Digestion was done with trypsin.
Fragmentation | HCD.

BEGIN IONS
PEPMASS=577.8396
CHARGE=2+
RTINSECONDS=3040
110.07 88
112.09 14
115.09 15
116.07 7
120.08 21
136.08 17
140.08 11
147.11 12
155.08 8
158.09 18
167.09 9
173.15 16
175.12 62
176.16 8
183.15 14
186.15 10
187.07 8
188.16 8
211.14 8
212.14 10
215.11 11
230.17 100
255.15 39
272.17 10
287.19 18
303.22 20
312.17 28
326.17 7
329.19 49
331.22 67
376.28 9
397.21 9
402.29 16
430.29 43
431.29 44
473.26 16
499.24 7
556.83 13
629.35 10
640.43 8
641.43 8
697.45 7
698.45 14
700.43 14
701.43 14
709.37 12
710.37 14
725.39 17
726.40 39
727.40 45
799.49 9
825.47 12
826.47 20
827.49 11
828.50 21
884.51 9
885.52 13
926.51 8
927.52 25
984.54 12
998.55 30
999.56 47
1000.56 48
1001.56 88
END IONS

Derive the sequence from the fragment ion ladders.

The 2+ precursor ion, m/z 577.8396, has neutral mass 1153.665 Da.

From the C-terminus, the y series, with water plus one proton (19.018) as its origin:
y1 175.12: +156.10 = R
y2 272.17: +97.05 = P
y3 329.19: +57.02 = G
y 725.39: +396.20 = residues left unassigned
Spacing between the final y ion and MH+: 429.28 = a gap (could be L/I + S, or T + V, after taking off the terminal +229.16, in either order)

Here is the b series, read from the N-terminus and starting from a proton (1.007):
b1 331.22: +330.21 = T with the terminal +229.16
b2 430.29: +99.07 = V
b4 640.43: +210.14 = a gap (could be L/I + P, in either order)
b5 697.45: +57.02 = G

Between the cleavages of b 697.45 and y 329.19, by the precursor mass: 129.04 = E

Sequence with mass gaps: [TMT6plex]-TV{210.14}GEGPR.

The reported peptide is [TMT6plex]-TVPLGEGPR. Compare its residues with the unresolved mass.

The gap of 210.14 is PL, calculated 210.137.
Total: 1153.666 Da calculated, 1153.665 Da from the precursor.

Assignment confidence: very high
Peak annotations: 112.09 (R-NH3 immonium), 158.09 (y1-NH3), 175.12 (y1), 230.17 (tag ion), 255.15 (y2-NH3), 272.17 (y2), 303.22 (a1), 312.17 (y3-NH3), 329.19 (y3), 331.22 (b1), 397.21 (int(PLGE)), 402.29 (a2), 430.29 (b2), 640.43 (b4), 697.45 (b5), 725.39 (y7)